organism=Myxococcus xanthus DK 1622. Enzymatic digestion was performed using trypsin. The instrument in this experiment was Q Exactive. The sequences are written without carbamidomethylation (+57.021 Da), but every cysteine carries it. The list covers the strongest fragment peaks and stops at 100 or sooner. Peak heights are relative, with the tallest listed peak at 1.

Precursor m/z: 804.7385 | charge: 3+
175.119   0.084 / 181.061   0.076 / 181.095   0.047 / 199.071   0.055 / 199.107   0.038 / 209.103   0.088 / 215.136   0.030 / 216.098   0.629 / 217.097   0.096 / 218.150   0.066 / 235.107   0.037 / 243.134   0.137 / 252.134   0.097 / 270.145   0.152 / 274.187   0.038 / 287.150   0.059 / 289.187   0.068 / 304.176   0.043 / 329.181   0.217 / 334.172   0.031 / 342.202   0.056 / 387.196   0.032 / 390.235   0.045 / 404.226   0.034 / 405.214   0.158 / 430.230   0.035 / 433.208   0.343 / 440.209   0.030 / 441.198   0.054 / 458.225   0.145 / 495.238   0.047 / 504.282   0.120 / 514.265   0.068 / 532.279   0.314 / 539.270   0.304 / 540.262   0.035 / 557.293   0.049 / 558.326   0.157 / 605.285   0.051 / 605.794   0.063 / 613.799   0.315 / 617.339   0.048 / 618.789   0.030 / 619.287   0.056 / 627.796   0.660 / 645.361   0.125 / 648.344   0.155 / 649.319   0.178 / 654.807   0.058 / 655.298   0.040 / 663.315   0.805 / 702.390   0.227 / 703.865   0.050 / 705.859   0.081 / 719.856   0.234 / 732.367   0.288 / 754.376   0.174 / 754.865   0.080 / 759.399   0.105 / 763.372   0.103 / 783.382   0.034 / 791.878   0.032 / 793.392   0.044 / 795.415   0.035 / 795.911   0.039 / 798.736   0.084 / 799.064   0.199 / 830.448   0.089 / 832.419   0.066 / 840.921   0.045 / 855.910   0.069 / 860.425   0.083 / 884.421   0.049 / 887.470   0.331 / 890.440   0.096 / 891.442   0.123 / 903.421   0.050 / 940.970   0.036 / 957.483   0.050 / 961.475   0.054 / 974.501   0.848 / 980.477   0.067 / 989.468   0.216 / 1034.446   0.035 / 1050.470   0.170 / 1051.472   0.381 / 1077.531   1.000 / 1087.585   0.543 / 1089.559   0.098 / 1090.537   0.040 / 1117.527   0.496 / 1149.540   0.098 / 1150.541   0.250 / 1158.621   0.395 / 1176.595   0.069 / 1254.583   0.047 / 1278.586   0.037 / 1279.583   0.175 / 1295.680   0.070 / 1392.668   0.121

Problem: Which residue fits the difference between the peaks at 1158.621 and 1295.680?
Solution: The match is histidine (H): gap 137.059, residue mass 137.059.

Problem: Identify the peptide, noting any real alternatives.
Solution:
* FRAELDQEQHAISGQGLGAQTR | confident

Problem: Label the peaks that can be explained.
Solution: y1 at 175.119 | y3 at 404.226 | y5 at 532.279 | y6 at 645.361 | y7 at 702.390 | y8 at 830.448 | y9 at 887.470 | y10 at 974.501 | y11 at 1087.585 | y12 at 1158.621 | y13 at 1295.680 | y13(2+) at 648.344 | y16(2+) at 840.921 | b2 at 304.176 | b5 at 617.339 | b6 at 732.367 | b7 at 860.425 | b8 at 989.468 | b8(2+) at 495.238 | b9 at 1117.527 | b10 at 1254.583 | b10(2+) at 627.796 | b11(2+) at 663.315 | b12(2+) at 719.856 | b13(2+) at 763.372 | b14(2+) at 791.878 | b15(2+) at 855.910 | b16(2+) at 884.421 | b17(2+) at 940.970 | y3-NH3 at 387.196 | y14-NH3(2+) at 703.865 | b2-NH3 at 287.150 | b10-H2O(2+) at 618.789 | b10-NH3(2+) at 619.287 | b11-NH3(2+) at 654.807 | b13-NH3(2+) at 754.865 | a8 at 961.475 | precursor-H2O(3+) at 798.736 | precursor-NH3(3+) at 799.064 | internal HA at 209.103 | internal EL at 243.134
Probably co-isolated: SQLEVCMNSPATAAK, 2+, precursor 803.88. Ions: b2 at 216.098 | y2 at 218.150 | y3 at 289.187 | b3 at 329.181 | y4 at 390.235 | b4 at 458.225 | b5 at 557.293 | y6 at 558.326 | y8 at 759.399 | y9 at 890.440 | y10 at 1050.470 | y11 at 1149.540 | y12 at 1278.586